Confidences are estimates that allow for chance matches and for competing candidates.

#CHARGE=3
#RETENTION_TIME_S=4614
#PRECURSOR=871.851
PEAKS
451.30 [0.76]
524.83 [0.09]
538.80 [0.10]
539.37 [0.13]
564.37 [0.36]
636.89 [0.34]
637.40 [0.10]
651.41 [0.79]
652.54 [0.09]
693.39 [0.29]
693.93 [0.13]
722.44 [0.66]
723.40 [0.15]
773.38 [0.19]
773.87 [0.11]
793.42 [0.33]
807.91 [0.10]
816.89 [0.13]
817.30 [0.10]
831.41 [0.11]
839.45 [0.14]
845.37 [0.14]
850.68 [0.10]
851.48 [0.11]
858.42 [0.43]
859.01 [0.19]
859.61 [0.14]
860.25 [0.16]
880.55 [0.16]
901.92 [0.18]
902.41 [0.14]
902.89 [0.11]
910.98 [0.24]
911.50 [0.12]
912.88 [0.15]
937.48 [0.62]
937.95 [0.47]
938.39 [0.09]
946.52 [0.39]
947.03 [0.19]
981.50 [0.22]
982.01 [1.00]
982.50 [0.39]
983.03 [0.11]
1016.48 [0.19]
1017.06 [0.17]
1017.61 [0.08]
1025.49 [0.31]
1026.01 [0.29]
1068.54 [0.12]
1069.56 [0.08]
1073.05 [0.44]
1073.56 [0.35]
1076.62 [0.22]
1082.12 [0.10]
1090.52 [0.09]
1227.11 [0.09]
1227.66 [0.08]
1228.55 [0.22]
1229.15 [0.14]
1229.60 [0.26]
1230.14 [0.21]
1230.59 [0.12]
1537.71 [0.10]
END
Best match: [TMTpro]-EK[TMTpro]PLPVIC[Carbamidomethyl]STSAASLK[TMTpro]
P(correct): 99%
Chemical formula: C98[13C]21H204N22[15N]6O33S; Calculated monoisotopic mass: 2612.5393 Da; Species: Homo sapiens; Order not shown by the fragments: K2-L4, P5-V6
Fragment ions: y1 (451.30); y2 (564.37); y3 (651.41); y4 (722.44); y5 (793.42); y6 (880.55); y7 (981.50); y8 (1068.54); y9 (1228.55); y12 (1537.71); y15^2 (1090.52); b4 (1076.62); b4^2 (538.80); b6^2 (636.89); b7^2 (693.39); b8^2 (773.38); b11^2 (910.98); b12^2 (946.52); b13^2 (982.01); b14^2 (1025.49); b9-18^2 (807.91); b12-18^2 (937.48); b15-18^2 (1073.05); b9^2 or y13-18^2 (816.89); y3 M+1 (652.54); y4 M+1 (723.40); y8 M+1 (1069.56)

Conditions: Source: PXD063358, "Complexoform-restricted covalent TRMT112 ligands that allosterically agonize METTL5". In terms of species, the sample is from Homo sapiens. The sample: strain: Ramos; material: cells; extract: streptavidin enrichment of probe-labelled proteins (protein-directed ABPP); method: TMT multiplex, MS3, Orbitrap; multiplexed conditions: DMSO or competitors FWG-1A, FWG-1B, FWG-2A, FWG-2B (50 µM, 3 h) followed by alkyne probes FWG-3A, FWG-3B, FWG-4A, FWG-4B (10 µM, 1 h); fraction: 09. The protein sample was treated with trypsin for digestion. Which fragmentation method? CID. Low-resolution MS/MS; allow 0.5 m/z on fragment masses.